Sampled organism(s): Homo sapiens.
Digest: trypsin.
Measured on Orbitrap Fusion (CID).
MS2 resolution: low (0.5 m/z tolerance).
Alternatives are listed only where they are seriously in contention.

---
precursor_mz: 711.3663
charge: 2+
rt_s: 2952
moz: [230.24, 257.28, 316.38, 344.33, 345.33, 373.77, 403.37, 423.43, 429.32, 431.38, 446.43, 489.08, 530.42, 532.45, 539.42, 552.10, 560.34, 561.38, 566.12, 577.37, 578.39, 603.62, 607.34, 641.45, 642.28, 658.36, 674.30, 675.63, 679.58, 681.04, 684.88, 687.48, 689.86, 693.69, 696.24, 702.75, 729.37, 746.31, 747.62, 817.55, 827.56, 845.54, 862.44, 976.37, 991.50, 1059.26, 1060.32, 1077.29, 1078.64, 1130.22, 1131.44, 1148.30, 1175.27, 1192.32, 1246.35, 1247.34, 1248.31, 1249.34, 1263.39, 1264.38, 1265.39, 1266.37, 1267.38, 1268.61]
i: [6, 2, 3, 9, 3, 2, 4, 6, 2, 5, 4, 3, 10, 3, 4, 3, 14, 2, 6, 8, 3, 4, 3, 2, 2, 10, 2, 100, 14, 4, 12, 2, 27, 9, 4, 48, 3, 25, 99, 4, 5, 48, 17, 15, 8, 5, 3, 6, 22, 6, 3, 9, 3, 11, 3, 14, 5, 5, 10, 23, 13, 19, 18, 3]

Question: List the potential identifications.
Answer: (+229.16)-NSEDAVMTAVR - 0.99

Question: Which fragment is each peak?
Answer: 675.63: b4+ | 747.62: y7+ | 702.75: precursor-H2O++ | 845.54: b6+ | 746.31: b5+ | 1078.64: y10+ | 862.44: y8+ | 976.37: b7+ | 560.34: b3+ | 658.36: b4-NH3+ | 344.33: b1+ | 577.37: y5+ | 991.50: y9+ | 827.56: b6-H2O+ | 431.38: b2+ | 817.55: a6+ | 403.37: a2+ | 446.43: y4+ | 316.38: a1+ | 532.45: a3+ | 578.39: y5+ isotope | 429.32: y4-NH3+ | 257.28: y2-NH3+ | 561.38: b3+ isotope

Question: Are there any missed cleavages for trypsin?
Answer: None present.

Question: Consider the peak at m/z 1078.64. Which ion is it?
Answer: The peak at m/z 1078.64 belongs to y10+, i.e. the last 10 residues (SEDAVMTAVR), charge 1+.

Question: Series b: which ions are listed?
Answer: b1, b2, b3, b4, b5, b6 and b7.